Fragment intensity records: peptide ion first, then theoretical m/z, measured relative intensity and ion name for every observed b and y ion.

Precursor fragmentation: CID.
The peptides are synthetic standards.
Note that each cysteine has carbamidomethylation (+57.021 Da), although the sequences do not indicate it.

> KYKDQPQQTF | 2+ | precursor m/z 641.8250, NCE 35
267.134|15 y2
292.166|14 b2
395.193|9 y3
420.261|13 b3
444.732|5 b7^2
508.762|23 b8^2
523.251|3 y4
535.287|53 b4
559.285|55 b9^2
577.777|7 y9^2
620.304|100 y5
663.346|58 b5
748.362|48 y6
760.399|4 b6
863.389|4 y7
888.457|34 b7
991.484|19 y8
1016.516|26 b8
1117.564|1 b9
1154.548|36 y9

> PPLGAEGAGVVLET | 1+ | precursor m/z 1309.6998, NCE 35
436.255|9 b5
565.298|21 b6
622.320|7 b7
693.357|18 b8
745.409|1 y8
750.378|8 b9
849.446|56 b10
874.452|1 y9
945.489|1 y10
948.515|74 b11
1002.510|2 y11
1061.599|47 b12
1115.594|3 y12
1190.642|100 b13
1212.647|8 y13

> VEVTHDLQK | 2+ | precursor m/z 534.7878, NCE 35
229.118|55 b2
275.171|4 y2
320.674|12 y5^2
328.187|11 b3
341.164|4 b6^2
371.198|12 y6^2
388.255|24 y3
420.732|100 y7^2
429.234|9 b4
461.735|3 b8^2
485.254|39 y8^2
503.282|35 y4
566.293|8 b5
640.341|42 y5
681.320|24 b6
741.389|72 y6
794.404|14 b7
840.457|77 y7
922.463|26 b8
969.500|4 y8

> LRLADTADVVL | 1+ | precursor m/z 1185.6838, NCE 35
454.314|2 b4
569.341|35 b5
670.388|2 b6
741.425|3 b7
856.452|100 b8
955.521|8 b9
1054.589|10 b10
1072.600|19 y10

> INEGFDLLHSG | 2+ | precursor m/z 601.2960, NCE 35
228.134|33 b2
263.653|3 y5^2
300.130|23 y3
357.177|28 b3
394.701|7 y7^2
413.214|26 y4
414.198|9 b4
487.733|7 y9^2
520.264|13 b9^2
526.298|59 y5
544.754|34 y10^2
561.267|17 b5
563.780|15 b10^2
641.325|70 y6
676.294|16 b6
788.394|31 y7
789.378|17 b7
845.415|84 y8
902.462|12 b8
974.458|100 y9
1039.521|9 b9
1088.501|18 y10

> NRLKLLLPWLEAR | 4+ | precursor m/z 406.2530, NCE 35
171.448|1 b4^3
175.119|2 y1
188.103|3 y3^2
244.645|22 y4^2
246.156|20 y2
246.838|3 b6^3
256.669|10 b4^2
271.151|1 b2
284.532|13 b7^3
313.211|18 b5^2
316.883|2 b8^3
369.753|52 b6^2
375.199|100 y3
378.910|62 b9^3
384.235|2 b3
386.211|56 y6^2
416.604|22 b10^3
426.295|52 b7^2
442.753|20 y7^2
451.287|1 y11^3
459.619|9 b11^3
474.821|15 b8^2
483.298|5 b12^3
488.283|43 y4
499.295|3 y8^2
503.321|15 y12^3
512.330|7 b4
555.837|6 y9^2
567.861|59 b9^2
624.403|13 b10^2
625.414|16 b5
674.362|3 y5
738.498|3 b6
771.415|4 y6
851.583|5 b7

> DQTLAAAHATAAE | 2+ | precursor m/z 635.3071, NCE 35
219.098|15 y2
244.093|16 b2
290.135|8 y3
345.140|5 b3
371.180|2 y8^2
391.182|4 y4
404.701|1 b8^2
440.220|8 b9^2
458.225|10 b4
463.241|6 y10^2
490.743|6 b10^2
513.764|2 y11^2
526.262|14 b11^2
529.262|14 b5
561.781|100 b12^2
577.794|18 y12^2
599.278|38 y6
600.299|16 b6
670.315|12 y7
671.336|9 b7
741.353|16 y8
808.395|5 b8
812.390|29 y9
879.432|6 b9
925.474|8 y10
980.480|39 b10
1026.521|9 y11
1051.517|65 b11
1122.554|21 b12

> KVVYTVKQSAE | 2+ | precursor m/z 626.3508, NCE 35
219.098|5 y2
228.171|10 b2
306.130|2 y3
327.239|17 b3
345.713|2 b6^2
434.188|8 y4
463.235|8 y8^2
473.790|8 b8^2
490.302|30 b4
512.769|5 y9^2
517.306|23 b9^2
552.824|52 b10^2
562.283|73 y5
591.350|23 b5
661.352|29 y6
690.419|58 b6
762.399|49 y7
818.513|22 b7
925.463|75 y8
946.572|18 b8
1024.531|100 y9
1033.604|7 b9
1104.641|17 b10
1123.599|54 y10

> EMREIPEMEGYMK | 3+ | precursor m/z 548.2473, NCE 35
261.090|2 b2
273.621|1 b4^2
278.153|1 y2
330.163|3 b5^2
378.689|4 b6^2
379.664|11 y6^2
417.191|2 b3
441.217|3 y3
443.210|6 b7^2
444.186|1 y7^2
492.712|100 y8^2
498.238|16 y4
508.731|7 b8^2
573.252|6 b9^2
613.775|2 y10^2
627.281|16 y5
659.318|25 b5
683.294|3 b11^2
691.826|6 y11^2
748.815|2 b12^2
758.321|21 y6
885.413|3 b7
887.364|7 y7
984.417|11 y8

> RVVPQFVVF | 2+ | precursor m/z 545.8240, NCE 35
166.086|4 y1
265.155|21 y2
355.245|15 b3
364.223|5 y3
413.750|28 b7^2
463.285|100 b8^2
511.292|1 y4
580.357|2 b5
727.425|6 b6
736.403|12 y6
826.493|43 b7
925.562|10 b8

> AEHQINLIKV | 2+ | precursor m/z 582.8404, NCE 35
246.181|26 y2
338.146|10 b3
350.242|1 y6^2
359.265|6 y3
403.711|3 b7^2
460.253|4 b8^2
466.204|94 b4
472.349|4 y4
482.801|100 y8^2
524.301|9 b9^2
547.322|7 y9^2
693.331|4 b6
699.476|10 y6
806.416|22 b7
827.535|15 y7
919.500|93 b8
964.594|7 y8

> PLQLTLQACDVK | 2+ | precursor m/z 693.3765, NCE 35
211.144|7 b2
246.181|14 y2
339.203|59 b3
361.208|8 y3
417.213|1 y7^2
452.287|24 b4
467.737|2 y8^2
521.239|28 y4
524.279|1 y9^2
553.334|19 b5
588.308|14 y10^2
592.276|52 y5
644.850|4 y11^2
666.419|21 b6
720.334|52 y6
794.477|17 b7
833.419|69 y7
865.514|14 b8
934.466|100 y8
1025.545|5 b9
1047.550|63 y9
1140.572|24 b10
1175.609|37 y10
1239.640|11 b11
1288.693|3 y11

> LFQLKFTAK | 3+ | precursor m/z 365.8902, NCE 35
233.637|14 y4^2
261.160|6 b2
315.702|1 b5^2
319.198|1 y3
354.226|3 y6^2
389.218|2 b3
418.255|25 y7^2
466.266|4 y4
491.790|100 y8^2

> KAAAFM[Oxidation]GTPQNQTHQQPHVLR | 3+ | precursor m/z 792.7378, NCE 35
271.176|2 b3
288.203|9 y2
342.214|2 b4
375.224|2 y6^2
387.271|8 y3
397.697|6 b8^2
439.254|2 y7^2
446.223|4 b9^2
489.282|2 b5
507.783|19 y8^2
510.253|2 b10^2
524.330|5 y4
558.307|13 y9^2
567.274|4 b11^2
621.383|100 y5
622.336|36 y10^2
631.303|9 b12^2
636.317|5 b6
679.358|19 y11^2
681.827|11 b13^2
693.339|3 b7
743.387|42 y12^2
749.442|40 y6
750.357|53 b14^2
794.387|2 b8
814.386|42 b15^2
842.437|3 y14^2
877.500|47 y7
878.415|87 b16^2
891.439|2 b9
926.942|4 b17^2
944.466|5 y16^2
995.471|19 b18^2
1014.559|40 y8
1018.000|2 y17^2
1019.498|11 b10
1045.005|26 b19^2
1053.519|3 y18^2
1089.037|2 y19^2
1101.547|55 b20^2
1115.607|21 y9
1124.556|2 y20^2
1133.541|5 b11
1243.665|5 y10
1261.599|8 b12
1357.708|2 y11
1362.647|5 b13
1485.767|1 y12